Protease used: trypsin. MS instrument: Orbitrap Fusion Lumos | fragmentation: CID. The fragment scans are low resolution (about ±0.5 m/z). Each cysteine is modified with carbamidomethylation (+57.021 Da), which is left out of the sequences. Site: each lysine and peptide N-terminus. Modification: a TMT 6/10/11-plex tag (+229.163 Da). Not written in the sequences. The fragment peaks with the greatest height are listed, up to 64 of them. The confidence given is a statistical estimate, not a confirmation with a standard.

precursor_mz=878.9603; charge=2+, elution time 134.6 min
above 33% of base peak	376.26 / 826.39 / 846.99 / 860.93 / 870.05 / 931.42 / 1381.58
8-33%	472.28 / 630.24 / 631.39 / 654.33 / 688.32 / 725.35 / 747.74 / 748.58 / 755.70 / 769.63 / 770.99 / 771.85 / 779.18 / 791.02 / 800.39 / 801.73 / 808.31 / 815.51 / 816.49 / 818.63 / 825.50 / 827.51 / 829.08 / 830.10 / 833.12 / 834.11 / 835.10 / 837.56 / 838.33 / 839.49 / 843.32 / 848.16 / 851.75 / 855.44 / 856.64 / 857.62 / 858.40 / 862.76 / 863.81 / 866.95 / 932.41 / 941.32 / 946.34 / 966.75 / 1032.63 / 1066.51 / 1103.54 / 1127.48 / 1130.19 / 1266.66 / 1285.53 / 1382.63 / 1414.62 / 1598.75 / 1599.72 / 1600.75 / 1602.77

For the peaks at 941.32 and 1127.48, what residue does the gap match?
A residue mass of 186.08, that of tryptophan (W), matches the observed gap of 186.16.

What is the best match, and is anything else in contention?
IEGTWDTAYDK
Probability: 0.99
Not ruled out: n/a

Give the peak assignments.
376.26 -> y1; 654.33 -> y3; 725.35 -> y4; 826.39 -> y5; 941.32 -> y6; 1127.48 -> y7; 1285.53 -> y9; 1414.62 -> y10; 472.28 -> b2; 630.24 -> b4; 931.42 -> b6; 1103.54 -> b8; 1266.66 -> b9; 1381.58 -> b10; 870.05 -> precursor-H2O++; 827.51 -> y5 isotope; 932.41 -> b6 isotope; 1382.63 -> b10 isotope

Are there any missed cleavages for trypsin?
There are none.